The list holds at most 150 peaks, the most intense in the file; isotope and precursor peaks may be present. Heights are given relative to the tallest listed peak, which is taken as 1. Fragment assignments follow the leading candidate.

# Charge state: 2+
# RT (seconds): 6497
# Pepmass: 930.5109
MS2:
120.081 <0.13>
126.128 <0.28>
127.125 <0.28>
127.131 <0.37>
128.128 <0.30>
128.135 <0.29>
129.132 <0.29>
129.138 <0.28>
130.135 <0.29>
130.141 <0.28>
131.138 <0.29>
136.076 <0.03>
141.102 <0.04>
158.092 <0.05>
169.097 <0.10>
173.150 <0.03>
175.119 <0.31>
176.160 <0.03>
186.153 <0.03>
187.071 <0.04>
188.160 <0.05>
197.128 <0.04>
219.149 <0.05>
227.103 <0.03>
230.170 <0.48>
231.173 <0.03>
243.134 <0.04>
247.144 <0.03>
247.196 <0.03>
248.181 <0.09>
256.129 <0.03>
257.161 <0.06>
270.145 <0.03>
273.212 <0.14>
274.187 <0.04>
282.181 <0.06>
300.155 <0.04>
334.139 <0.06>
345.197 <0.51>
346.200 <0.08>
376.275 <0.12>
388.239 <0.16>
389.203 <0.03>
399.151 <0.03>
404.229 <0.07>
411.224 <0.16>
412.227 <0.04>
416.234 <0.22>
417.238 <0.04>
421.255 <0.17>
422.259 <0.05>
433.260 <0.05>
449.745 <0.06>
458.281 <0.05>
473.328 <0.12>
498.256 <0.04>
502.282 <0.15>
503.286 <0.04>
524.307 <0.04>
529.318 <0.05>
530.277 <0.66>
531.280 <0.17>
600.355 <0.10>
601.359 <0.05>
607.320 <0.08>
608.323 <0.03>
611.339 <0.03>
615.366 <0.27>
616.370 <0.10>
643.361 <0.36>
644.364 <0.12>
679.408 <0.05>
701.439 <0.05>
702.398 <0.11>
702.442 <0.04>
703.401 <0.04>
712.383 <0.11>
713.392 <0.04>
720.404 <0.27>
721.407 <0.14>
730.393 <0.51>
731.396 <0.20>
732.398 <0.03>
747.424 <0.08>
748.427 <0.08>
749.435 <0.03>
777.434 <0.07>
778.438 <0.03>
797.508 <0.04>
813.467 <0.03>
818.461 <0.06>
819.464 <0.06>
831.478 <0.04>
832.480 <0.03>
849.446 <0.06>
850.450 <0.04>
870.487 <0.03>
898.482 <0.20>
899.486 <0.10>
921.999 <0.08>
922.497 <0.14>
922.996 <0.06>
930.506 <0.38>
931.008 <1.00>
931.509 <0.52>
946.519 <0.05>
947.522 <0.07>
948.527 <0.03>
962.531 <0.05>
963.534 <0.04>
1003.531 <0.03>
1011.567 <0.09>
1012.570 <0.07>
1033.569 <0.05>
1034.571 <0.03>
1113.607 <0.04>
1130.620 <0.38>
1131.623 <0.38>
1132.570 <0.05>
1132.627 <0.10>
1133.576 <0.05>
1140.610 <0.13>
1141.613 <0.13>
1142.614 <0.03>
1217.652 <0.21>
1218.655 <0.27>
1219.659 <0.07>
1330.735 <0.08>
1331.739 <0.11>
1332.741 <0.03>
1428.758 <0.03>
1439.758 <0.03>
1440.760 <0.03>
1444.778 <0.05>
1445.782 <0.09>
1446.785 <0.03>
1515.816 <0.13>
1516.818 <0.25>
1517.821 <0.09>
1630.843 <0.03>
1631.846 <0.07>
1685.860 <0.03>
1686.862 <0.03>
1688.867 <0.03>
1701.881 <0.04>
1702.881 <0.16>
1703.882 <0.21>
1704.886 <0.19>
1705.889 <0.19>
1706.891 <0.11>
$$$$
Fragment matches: y1 (175.119), y2 (274.187), y3 (421.255), y5 (607.320), y6 (720.404), y7 (849.446), y8 (962.531), y9 (1033.569), y10 (1130.620), y11 (1217.652), y12 (1330.735), y13 (1444.778), y14 (1515.816), b1 (345.197), b2 (416.234), b3 (530.277), b4 (643.361), b5 (730.393), b7 (898.482), b8 (1011.567), b9 (1140.610), b12 (1439.758), y1-17 (158.092), y2-17 (257.161), y3-17 (404.229), y6-18 (702.398), b5-18 (712.383), a2 (388.239), a3 (502.282), a4 (615.366), a7 (870.487), precursor-17^2 (921.999), precursor^2 (930.506), internal-PA-28 (141.102), internal-PA (169.097), internal-GE (187.071), internal-FV-28 (219.149), internal-LE (243.134), internal-FV (247.144), internal-SPA (256.129), internal-PAL (282.181), internal-EIG (300.155), internal-GEF (334.139), internal-PALE (411.224), internal-PALEI (524.307), Imm-F (120.081), tag ion (230.170), reporter ion (126.128), reporter ion (127.125), reporter ion (127.131), reporter ion (128.128), reporter ion (128.135), reporter ion (129.132), reporter ion (129.138), reporter ion (130.135), reporter ion (130.141), reporter ion (131.138), tag ion M+1 (231.173), b1 M+1 (346.200), internal-PALE M+1 (412.227), b2 M+1 (417.238), y3 M+1 (422.259), a3 M+1 (503.286), b3 M+1 (531.280), y5 M+1 (608.323), a4 M+1 (616.370), b4 M+1 (644.364), y6-18 M+1 (703.401), b5-18 M+1 (713.392), y6 M+1 (721.407), b5 M+1 (731.396), b5 M+2 (732.398), y7 M+1 (850.450), b7 M+1 (899.486), precursor-17^2 M+1 (922.497), precursor-17^2 M+2 (922.996), y8 M+1 (963.534), b8 M+1 (1012.570), y9 M+1 (1034.571), y10 M+1 (1131.623), y10 M+2 (1132.627), b9 M+1 (1141.613), b9 M+2 (1142.614), y11 M+1 (1218.655), y11 M+2 (1219.659), y12 M+1 (1331.739), y12 M+2 (1332.741), b12 M+1 (1440.760)
Likeliest peptide: (tmt)-DANLSPALEIGEFVR - 99%
Molecular formula: C80[13C]4H135N20[15N]O26
Explained intensity: 71%
Bond coverage: 13 of 14
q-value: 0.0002
Protein's organism: Drosophila melanogaster
Precursor neutral mass: 1859.007 Da

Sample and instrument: The sample was taken from Drosophila melanogaster. Experimental condition: run type: fraction series; strain: w1118; material: thorax (skeletal muscle), male; mixed conditions: age 1 week and 8 weeks; fraction: 14. Peptides were produced with trypsin as the protease. Data were collected with HCD fragmentation on Orbitrap Fusion.